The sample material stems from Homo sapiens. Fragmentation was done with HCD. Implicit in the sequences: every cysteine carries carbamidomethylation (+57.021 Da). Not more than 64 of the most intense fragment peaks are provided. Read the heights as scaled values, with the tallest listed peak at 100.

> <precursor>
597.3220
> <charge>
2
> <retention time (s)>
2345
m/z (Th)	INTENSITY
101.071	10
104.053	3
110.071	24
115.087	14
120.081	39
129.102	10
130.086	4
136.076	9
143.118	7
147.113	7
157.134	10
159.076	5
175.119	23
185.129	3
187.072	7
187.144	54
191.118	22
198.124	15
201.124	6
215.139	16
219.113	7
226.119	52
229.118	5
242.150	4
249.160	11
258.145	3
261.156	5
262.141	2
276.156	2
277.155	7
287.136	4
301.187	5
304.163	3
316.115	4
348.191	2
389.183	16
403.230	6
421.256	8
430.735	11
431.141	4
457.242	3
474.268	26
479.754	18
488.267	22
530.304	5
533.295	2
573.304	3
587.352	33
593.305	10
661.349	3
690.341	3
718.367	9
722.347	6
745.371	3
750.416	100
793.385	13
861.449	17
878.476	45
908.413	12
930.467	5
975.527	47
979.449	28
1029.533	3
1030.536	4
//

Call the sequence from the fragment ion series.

Converting the precursor at m/z 597.3220 (2+) to neutral mass gives 1192.629 Da.

With water plus a proton (19.018) as the starting point, the y ladder from the C-terminus reads:
y1 175.119: +156.101 = R
y2 304.163: +129.044 = E
y3 403.230: +99.067 = V
y4 474.268: +71.038 = A
y5 587.352: +113.084 = L/I
y6 750.416: +163.064 = Y
y7 878.476: +128.060 = Q
y8 975.527: +97.051 = P
MH+ - last y ion: 218.11 = perhaps A + F (order unknown)

Partial sequence: [gap 218.11]PQYLAVER. Read L as L or I.

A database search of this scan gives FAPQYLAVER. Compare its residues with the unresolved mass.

- FA: calculated 218.106, observed 218.11
The whole peptide comes to 1192.624 Da, against 1192.629 measured.

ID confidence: 0.99
Peak assignments: 101.071 is immonium Q | 120.081 is immonium F | 136.076 is immonium Y | 157.134 is LA-CO internal | 175.119 is y1 | 185.129 is LA internal | 191.118 is a2 | 198.124 is PQ-CO internal | 201.124 is VE-CO internal | 219.113 is b2 | 226.119 is PQ internal | 229.118 is VE internal | 249.160 is YL-CO internal | 277.155 is YL internal | 287.136 is y2-NH3 | 304.163 is y2 | 348.191 is YLA internal | 389.183 is PQY internal | 403.230 is y3 | 430.735 is y7-H2O++ | 457.242 is y4-NH3 | 474.268 is y4 | 479.754 is y8-NH3++ | 488.267 is y8++ | 573.304 is PQYLA internal | 587.352 is y5 | 750.416 is y6 | 861.449 is y7-NH3 | 878.476 is y7 | 975.527 is y8 | 1029.533 is y9-NH3 | 1030.536 is y9-NH3 isotope